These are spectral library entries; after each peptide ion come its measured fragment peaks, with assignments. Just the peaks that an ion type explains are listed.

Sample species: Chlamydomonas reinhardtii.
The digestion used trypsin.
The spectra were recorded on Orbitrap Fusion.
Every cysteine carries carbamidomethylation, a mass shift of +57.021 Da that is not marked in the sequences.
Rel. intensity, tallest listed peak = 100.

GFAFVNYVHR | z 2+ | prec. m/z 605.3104
- 87.055 <15> "Imm-N"
- 120.081 <100> "Imm-F"
- 136.075 <20> "Imm-Y"
- 175.119 <48> "y1"
- 177.102 <97> "a2"
- 205.097 <95> "b2"
- 219.111 <16> "internal-FA"
- 276.134 <67> "b3"
- 574.310 <28> "y4"
- 688.350 <84> "y5"
- 787.423 <90> "y6"
- 934.481 <53> "y7"
- 1005.513 <29> "y8"
Estimated probability: 0.99

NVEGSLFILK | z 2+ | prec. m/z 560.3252
- 84.045 <3> "Imm-E-18"
- 84.081 <3> "Imm-K-17"
- 86.097 <15> "Imm-L/I"
- 87.055 <5> "a1"
- 129.102 <5> "y1-18"
- 147.113 <12> "y1"
- 186.123 <100> "a2"
- 214.119 <25> "b2"
- 260.196 <5> "y2"
- 373.280 <5> "y3"
- 520.343 <4> "y4"
- 777.484 <16> "y7"
- 906.524 <28> "y8"
Estimated probability: 0.99

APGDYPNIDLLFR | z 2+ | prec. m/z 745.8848
- 141.102 <20> "a2"
- 169.098 <8> "b2"
- 175.119 <8> "y1"
- 270.107 <35> "internal-PGD"
- 341.146 <17> "b4"
- 433.175 <13> "internal-PGDY"
- 548.355 <24> "y4"
- 663.376 <8> "y5"
- 987.561 <100> "y8"
- 1150.612 <17> "y9"
Estimated probability: 0.99

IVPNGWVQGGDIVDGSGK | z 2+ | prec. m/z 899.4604
- 129.102 <8> "y1-18"
- 185.164 <32> "a2"
- 204.133 <23> "y2"
- 212.102 <34> "internal-PN"
- 213.160 <9> "b2"
- 269.123 <32> "internal-PNG"
- 291.166 <9> "y3"
- 348.188 <66> "y4"
- 455.202 <32> "internal-PNGW"
- 463.214 <55> "y5"
- 554.270 <8> "internal-PNGWV"
- 562.282 <28> "y6"
- 675.363 <24> "y7"
- 784.378 <9> "y16-18(2+)"
- 784.877 <22> "y16-17(2+)"
- 790.385 <7> "y8"
- 793.385 <53> "y16(2+)"
- 847.415 <20> "y9"
- 904.434 <100> "y10"
- 1014.485 <11> "y11-18"
- 1015.465 <73> "y11-17"
- 1032.499 <55> "y11"
- 1131.567 <73> "y12"
- 1317.646 <8> "y13"
- 1374.656 <32> "y14"
Estimated probability: 0.99